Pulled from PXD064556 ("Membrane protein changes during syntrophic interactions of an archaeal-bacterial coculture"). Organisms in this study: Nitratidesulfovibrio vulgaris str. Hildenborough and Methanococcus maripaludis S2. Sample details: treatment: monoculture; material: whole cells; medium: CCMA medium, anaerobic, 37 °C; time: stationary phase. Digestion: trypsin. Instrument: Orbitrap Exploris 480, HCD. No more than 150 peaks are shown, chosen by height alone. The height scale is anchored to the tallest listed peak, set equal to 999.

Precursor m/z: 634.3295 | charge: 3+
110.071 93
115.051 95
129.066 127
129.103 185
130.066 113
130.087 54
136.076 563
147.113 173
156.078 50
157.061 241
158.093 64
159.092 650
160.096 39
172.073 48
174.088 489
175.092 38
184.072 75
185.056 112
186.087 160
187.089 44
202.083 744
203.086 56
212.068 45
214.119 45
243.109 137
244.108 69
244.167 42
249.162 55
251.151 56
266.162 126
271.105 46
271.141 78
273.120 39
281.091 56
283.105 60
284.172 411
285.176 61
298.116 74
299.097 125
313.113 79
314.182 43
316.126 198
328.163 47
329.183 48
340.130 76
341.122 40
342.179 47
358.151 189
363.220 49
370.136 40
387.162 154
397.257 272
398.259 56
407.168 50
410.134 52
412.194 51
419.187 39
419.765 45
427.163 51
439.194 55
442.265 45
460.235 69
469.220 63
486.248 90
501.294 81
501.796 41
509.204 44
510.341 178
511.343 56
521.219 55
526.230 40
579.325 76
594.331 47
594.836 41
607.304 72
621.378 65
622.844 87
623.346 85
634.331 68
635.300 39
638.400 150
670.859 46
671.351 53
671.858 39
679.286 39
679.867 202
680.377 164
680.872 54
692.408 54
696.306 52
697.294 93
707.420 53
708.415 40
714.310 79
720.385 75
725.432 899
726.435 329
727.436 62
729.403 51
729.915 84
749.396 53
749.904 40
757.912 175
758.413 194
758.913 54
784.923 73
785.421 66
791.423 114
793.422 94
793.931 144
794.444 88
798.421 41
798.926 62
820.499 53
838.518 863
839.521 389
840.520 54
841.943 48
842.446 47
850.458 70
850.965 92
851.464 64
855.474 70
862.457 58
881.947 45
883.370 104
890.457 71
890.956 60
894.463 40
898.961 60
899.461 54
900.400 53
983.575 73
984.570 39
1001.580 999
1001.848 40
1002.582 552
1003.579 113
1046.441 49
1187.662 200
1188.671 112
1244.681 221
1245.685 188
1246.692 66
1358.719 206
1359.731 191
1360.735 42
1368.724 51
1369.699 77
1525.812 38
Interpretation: NSNAGVNGWYLSQILHK
Probability correct: 0.50
Competing matches: NSNAGVNGWYLSQLLHK [0.50]
Measured neutral mass: 1899.967 Da
Fragment matches for the first candidate: 147.113 (y1) | 284.172 (y2) | 397.257 (y3) | 510.341 (y4) | 638.400 (y5) | 725.432 (y6) | 363.220 (y6++) | 838.518 (y7) | 419.765 (y7++) | 1001.580 (y8) | 501.294 (y8++) | 1187.662 (y9) | 594.331 (y9++) | 1244.681 (y10) | 622.844 (y10++) | 1358.719 (y11) | 679.867 (y11++) | 729.403 (y12++) | 757.912 (y13++) | 850.458 (y15++) | 202.083 (b2) | 316.126 (b3) | 387.162 (b4) | 900.400 (b9) | 129.103 (y1-H2O) | 130.087 (y1-NH3) | 266.162 (y2-H2O) | 621.378 (y5-NH3) | 707.420 (y6-H2O) | 820.499 (y7-H2O) | 983.575 (y8-H2O) | 670.859 (y11-H2O++) | 671.351 (y11-NH3++) | 749.396 (y13-NH3++) | 784.923 (y14-NH3++) | 841.943 (y15-NH3++) | 184.072 (b2-H2O) | 185.056 (b2-NH3) | 298.116 (b3-H2O) | 299.097 (b3-NH3) | 370.136 (b4-NH3) | 427.163 (b5-NH3) | 526.230 (b6-NH3) | 696.306 (b8-H2O) | 697.294 (b8-NH3) | 883.370 (b9-NH3) | 1046.441 (b10-NH3) | 174.088 (a2) | 634.331 (parent+++) | 129.066 (int. AG) | 158.093 (int. NA-CO) | 172.073 (int. NG) | 186.087 (int. NA) | 214.119 (int. VN) | 243.109 (int. NAG) | 244.108 (int. GW) | 251.151 (int. LH) | 271.141 (int. GVN) | 273.120 (int. SNA) | 328.163 (int. GVNG) | 329.183 (int. LSQ) | 342.179 (int. NAGV) | 358.151 (int. NGW) | 442.265 (int. LSQI) | 521.219 (int. NGWY) | 110.071 (immonium H) | 136.076 (immonium Y) | 159.092 (immonium W) | 160.096 (immonium W isotope) | 175.092 (a2 isotope) | 187.089 (int. NA isotope) | 203.086 (b2 isotope) | 285.176 (y2 isotope) | 398.259 (y3 isotope) | 501.796 (y8++ isotope) | 511.343 (y4 isotope) | 594.836 (y9++ isotope) | 623.346 (y10++ isotope) | 671.858 (y11-NH3++ isotope) | 726.435 (y6 isotope) | 727.436 (y6 2nd isotope) | 749.904 (y13-NH3++ isotope) | 758.413 (y13++ isotope) | 758.913 (y13++ 2nd isotope) | 785.421 (y14-NH3++ isotope) | 839.521 (y7 isotope) | 840.520 (y7 2nd isotope) | 842.446 (y15-NH3++ isotope) | 850.965 (y15++ isotope) | 851.464 (y15++ 2nd isotope) | 984.570 (y8-H2O isotope) | 1002.582 (y8 isotope) | 1003.579 (y8 2nd isotope) | 1188.671 (y9 isotope) | 1245.685 (y10 isotope) | 1246.692 (y10 2nd isotope) | 1359.731 (y11 isotope) | 1360.735 (y11 2nd isotope)